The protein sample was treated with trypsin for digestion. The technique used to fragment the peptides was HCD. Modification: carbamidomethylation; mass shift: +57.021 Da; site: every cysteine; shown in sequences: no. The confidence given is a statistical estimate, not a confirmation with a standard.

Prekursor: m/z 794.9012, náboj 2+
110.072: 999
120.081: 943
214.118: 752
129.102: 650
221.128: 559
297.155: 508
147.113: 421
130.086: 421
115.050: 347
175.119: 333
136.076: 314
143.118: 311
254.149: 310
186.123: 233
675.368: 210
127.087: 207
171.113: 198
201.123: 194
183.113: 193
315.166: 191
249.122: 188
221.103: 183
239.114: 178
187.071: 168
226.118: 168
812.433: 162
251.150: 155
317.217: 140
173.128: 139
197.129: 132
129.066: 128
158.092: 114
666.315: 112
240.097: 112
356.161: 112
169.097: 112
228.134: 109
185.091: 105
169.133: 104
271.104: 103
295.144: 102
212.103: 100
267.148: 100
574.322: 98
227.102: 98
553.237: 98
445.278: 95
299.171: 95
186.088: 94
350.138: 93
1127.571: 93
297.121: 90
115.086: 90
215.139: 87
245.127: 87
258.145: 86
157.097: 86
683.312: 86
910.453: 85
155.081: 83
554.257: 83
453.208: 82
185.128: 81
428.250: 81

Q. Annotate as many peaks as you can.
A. 147.113 is y1 +K, 317.217 is y3 +GI, 445.278 is y4 +Q, 574.322 is y5 +E, 675.368 is y6 +T, 812.433 is y7 +H, 1127.571 is y10 +SDL, 115.050 is b1 +(+43.01)-A, 214.118 is b2 +V, 315.166 is b3 +T, 129.102 is y1-18, 130.086 is y1-17, 428.250 is y4-17, 297.155 is b3-18, 186.123 is a2, 143.118 is internal GI-28, 158.092 is internal QG-28, 171.113 is internal GI, 173.128 is internal VT-28, 183.113 is internal VT-18, 186.088 is internal QG, 201.123 is internal VT, 221.103 is internal HT-18, 221.128 is internal TF-28, 239.114 is internal HT, 249.122 is internal TF, 251.150 is internal LH, 299.171 is internal QGI, 350.138 is internal FSD, 453.208 is internal SDLH, 110.072 is Imm-H, 120.081 is Imm-F

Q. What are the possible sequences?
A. (+43.01)-AVTFSDLHTEQGIK
Confidence: 85%

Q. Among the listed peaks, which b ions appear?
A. b1, b2 and b3.